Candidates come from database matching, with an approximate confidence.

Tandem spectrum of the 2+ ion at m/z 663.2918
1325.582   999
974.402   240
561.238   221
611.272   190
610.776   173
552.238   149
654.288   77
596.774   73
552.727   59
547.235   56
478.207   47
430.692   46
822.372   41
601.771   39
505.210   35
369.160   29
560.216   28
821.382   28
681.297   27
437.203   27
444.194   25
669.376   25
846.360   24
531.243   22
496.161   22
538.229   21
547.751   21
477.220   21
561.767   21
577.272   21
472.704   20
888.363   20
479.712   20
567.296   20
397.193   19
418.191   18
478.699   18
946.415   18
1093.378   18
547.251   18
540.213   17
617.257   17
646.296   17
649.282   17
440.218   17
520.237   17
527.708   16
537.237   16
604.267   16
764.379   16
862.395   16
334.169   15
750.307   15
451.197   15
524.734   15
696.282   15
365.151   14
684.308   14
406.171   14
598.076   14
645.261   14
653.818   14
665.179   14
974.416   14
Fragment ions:
y_8 821.382
b_4 505.210
b_7 +GTS 750.307
b_8^2+ +H 444.194
b_9 +S 974.416
b_10^2+ +F 561.238
b_11^2+ +V 610.776
b_9-H2O^2+ 478.699
b_10-H2O^2+ 552.238
b_11-H2O^2+ 601.771
a_4 477.220
a_9 946.415
precursor-H2O^2+ 654.288
precursor 1325.582
b_11^2+ 13C 611.272
Peptide call: YGFHGTSHSFVS (0.98)
PTMs: none
Error: -11.0 ppm
Share of listed intensity explained: 60%
Bond coverage: 6 of 11
Peptide ends: one end was not made by the enzyme

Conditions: The protease used was trypsin.